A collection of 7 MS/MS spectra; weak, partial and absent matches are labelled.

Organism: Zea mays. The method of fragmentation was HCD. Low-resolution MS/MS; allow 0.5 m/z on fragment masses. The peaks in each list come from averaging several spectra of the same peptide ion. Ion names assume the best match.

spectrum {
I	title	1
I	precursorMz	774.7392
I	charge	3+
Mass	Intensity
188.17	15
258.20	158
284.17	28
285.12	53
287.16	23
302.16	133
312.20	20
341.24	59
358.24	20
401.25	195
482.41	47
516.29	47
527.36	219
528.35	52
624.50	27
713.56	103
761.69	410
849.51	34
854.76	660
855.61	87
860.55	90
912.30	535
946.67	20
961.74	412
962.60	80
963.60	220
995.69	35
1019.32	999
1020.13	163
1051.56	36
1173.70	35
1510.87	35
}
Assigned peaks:
527.36 y5+
963.60 y9+
761.69 y14++
854.76 y15++ +W
912.30 y16++ +D
961.74 y17++ +V
1019.32 y18++ +D
401.25 b3+ +VWD
849.51 y8-NH3+
1173.70 y11-NH3+
258.20 a2+
528.35 y5+ M+1
Peptide candidates: {"VWDVDWFALARPPLEPSAPR": "90%"}
Calculated mass: 2321.1957 Da

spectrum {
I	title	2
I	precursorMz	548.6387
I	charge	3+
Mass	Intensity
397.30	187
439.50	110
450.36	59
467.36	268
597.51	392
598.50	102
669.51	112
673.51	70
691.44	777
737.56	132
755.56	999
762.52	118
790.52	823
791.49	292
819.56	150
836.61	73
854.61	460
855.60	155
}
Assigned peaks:
397.30 y3+ +IHK
597.51 y5+ +SL
755.56 y7+ +SA
854.61 y8+ +V
691.44 b6+
790.52 b7+ +V
737.56 y7-H2O+
836.61 y8-H2O+
673.51 b6-H2O+
762.52 a7+
598.50 y5+ M+1
791.49 b7+ M+1
855.60 y8+ M+1
Peptide candidates: {"WHPQAAVVSASLIHK": "90%"}
Calculated mass: 1642.8944 Da

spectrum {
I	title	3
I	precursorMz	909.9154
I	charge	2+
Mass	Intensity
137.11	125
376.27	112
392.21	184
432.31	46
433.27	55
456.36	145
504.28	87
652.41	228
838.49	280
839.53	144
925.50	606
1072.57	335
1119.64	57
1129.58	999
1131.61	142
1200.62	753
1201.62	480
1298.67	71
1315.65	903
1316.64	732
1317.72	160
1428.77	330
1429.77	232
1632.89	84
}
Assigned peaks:
652.41 y6+
838.49 y7+ +W
925.50 y8+ +S
1072.57 y9+ +F
1129.58 y10+ +G
1200.62 y11+ +A
1315.65 y12+ +D
1428.77 y13+ +I
1632.89 y15+ +GF
504.28 b4+
1298.67 y12-NH3+
839.53 y7+ M+1
1201.62 y11+ M+1
1316.64 y12+ M+1
Peptide candidates: {"WGFIDAGFSWFDAGSR": "99%"}
Calculated mass: 1817.8162 Da

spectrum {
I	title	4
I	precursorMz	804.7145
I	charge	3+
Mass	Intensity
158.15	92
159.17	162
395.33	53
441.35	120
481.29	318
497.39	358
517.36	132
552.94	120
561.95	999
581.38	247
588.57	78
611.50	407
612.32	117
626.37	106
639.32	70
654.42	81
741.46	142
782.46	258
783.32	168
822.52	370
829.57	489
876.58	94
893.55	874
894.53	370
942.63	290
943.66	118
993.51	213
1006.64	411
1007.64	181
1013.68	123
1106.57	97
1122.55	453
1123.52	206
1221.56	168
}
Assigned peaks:
581.38 y4+
822.52 y6+ +QL
893.55 y7+ +A
1006.64 y8+ +L
993.51 b8+
497.39 b8++
1122.55 b9+ +E
561.95 b9++
1221.56 b10+ +V
611.50 b10++
876.58 y7-NH3+
552.94 b9-H2O++
159.17 imm W
894.53 y7+ M+1
1007.64 y8+ M+1
1123.52 b9+ M+1
Peptide candidates: {"YHHEVDPDEVNALAQLM[+15.9949]TWK": "85%"}
Calculated mass: 2411.1216 Da

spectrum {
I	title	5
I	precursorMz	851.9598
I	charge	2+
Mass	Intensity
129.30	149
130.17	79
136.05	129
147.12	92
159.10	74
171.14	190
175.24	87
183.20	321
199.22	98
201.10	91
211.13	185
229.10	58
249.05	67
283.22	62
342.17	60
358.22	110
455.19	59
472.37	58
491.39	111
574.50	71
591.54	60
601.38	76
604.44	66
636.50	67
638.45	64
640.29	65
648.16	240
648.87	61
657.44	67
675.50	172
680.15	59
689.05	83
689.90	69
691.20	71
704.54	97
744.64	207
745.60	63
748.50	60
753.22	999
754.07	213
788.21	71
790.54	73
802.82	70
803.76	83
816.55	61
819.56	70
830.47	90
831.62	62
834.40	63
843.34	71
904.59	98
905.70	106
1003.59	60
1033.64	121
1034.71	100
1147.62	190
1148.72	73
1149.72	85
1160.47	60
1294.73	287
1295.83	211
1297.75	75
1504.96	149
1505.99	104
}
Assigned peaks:
147.12 y1+ +K
491.39 y4+ +STR
604.44 y5+ +I
675.50 y6+ +A
790.54 y7+ +D
904.59 y8+ +N
1033.64 y9+ +E
1147.62 y10+ +N
574.50 y10++
1294.73 y11+ +F
648.16 y11++
704.54 y12++ +I
1504.96 y13+ +P
753.22 y13++
199.22 b2+ +VV
657.44 y6-H2O+
171.14 a2+
1034.71 y9+ M+1
1148.72 y10+ M+1
1295.83 y11+ M+1
1505.99 y13+ M+1
Peptide candidates: {"VVPIFNENDAISTRK": "99%"}
Calculated mass: 1701.9050 Da

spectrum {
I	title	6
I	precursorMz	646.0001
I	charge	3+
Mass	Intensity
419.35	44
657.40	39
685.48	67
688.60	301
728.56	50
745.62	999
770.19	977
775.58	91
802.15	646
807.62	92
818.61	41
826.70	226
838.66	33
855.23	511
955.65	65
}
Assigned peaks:
688.60 y11++
745.62 y12++ +N
802.15 y13++ +L
955.65 y8-NH3+
Peptide candidates: {"YGLLNQM[+15.9949]QVYRPNPAR": "60%"}

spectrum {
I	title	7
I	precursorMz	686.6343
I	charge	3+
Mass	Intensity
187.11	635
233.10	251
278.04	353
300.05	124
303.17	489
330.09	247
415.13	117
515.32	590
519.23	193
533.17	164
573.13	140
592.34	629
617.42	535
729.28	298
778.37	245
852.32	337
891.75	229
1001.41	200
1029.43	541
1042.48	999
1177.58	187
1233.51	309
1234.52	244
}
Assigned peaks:
303.17 y3+ +GAR
592.34 y6+ +AAF
729.28 y7+ +H
1029.43 y10+ +GDQ
1233.51 y12+ +GF
617.42 y12++
278.04 b2+ +YN
533.17 b5-NH3+
1001.41 a9+
515.32 y10++ or b9++
1234.52 y12+ M+1
Peptide candidates: {"YNSGQM[+15.9949]QGFGDQHAAFGAR": "90%"}
Calculated mass: 2056.8810 Da